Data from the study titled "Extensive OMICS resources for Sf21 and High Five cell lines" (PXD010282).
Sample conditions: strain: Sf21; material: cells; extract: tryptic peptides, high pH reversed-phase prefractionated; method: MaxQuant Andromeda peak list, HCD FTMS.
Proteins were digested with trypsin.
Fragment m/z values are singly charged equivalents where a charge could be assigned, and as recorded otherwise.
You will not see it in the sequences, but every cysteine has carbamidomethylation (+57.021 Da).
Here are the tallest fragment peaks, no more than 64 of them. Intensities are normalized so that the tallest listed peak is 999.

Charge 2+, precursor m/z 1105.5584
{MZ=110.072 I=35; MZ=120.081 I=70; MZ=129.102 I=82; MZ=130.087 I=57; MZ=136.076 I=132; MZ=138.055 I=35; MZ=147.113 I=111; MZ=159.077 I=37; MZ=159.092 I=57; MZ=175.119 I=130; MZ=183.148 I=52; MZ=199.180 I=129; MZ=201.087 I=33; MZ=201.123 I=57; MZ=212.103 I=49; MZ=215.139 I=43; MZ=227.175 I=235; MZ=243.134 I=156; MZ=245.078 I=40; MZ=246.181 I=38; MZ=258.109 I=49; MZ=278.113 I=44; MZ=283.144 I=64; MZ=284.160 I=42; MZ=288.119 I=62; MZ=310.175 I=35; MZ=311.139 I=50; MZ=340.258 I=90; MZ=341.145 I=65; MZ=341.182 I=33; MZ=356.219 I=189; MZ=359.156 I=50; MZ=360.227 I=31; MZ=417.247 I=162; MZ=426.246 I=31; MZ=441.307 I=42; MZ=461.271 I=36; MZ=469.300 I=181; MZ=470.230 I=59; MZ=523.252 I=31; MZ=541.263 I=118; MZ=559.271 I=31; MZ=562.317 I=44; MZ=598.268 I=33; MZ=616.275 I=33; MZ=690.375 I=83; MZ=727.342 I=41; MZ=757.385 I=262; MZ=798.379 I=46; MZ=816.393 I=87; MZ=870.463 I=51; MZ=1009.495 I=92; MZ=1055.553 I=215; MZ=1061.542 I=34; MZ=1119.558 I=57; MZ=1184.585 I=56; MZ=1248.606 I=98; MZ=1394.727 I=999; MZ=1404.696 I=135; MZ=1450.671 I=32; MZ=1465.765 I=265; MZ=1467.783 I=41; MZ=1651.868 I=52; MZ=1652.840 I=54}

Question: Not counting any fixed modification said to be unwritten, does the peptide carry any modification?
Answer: Modifications to report: none.

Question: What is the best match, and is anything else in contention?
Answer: SLTGEAWAPLEGQLPQDLER [0.99]

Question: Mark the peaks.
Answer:
| m/z | ion |
|---|---|
| 159.077 | int. TG |
| 159.092 | Imm-W |
| 175.119 | y1 |
| 201.087 | int. EA |
| 201.123 | b2 |
| 215.139 | int. LT |
| 243.134 | int. LE |
| 258.109 | int. GEA |
| 284.160 | b3-H2O |
| 288.119 | int. TGE |
| 341.145 | int. PQD |
| 341.182 | b4-H2O |
| 359.156 | int. TGEA |
| 417.247 | y3 |
| 470.230 | b5-H2O |
| 541.263 | b6-H2O |
| 559.271 | b6 |
| 727.342 | b7-H2O |
| 757.385 | y6 |
| 798.379 | b8-H2O |
| 816.393 | b8 |
| 870.463 | y7 |
| 1055.553 | y9 |
| 1184.585 | y10 |
| 1394.727 | y12 |
| 1465.765 | y13 |
| 1651.868 | y14 |

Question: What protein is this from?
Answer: Spectrin beta chain, non-erythrocytic 1 (LOC118278469, A0A9R0E5Y1, Spodoptera frugiperda), residues 387 to 406 (not unique: other genes encoding it, 1).

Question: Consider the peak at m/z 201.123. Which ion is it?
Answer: At m/z 201.123 the ion is b2, which denotes the first 2 residues (SL), charge 1+.

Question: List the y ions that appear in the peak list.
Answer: y1, y3, y6, y7, y9, y10, y12, y13 and y14.

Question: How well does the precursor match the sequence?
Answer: m/z calculated: 1105.5580. Resulting error: +0.3 ppm.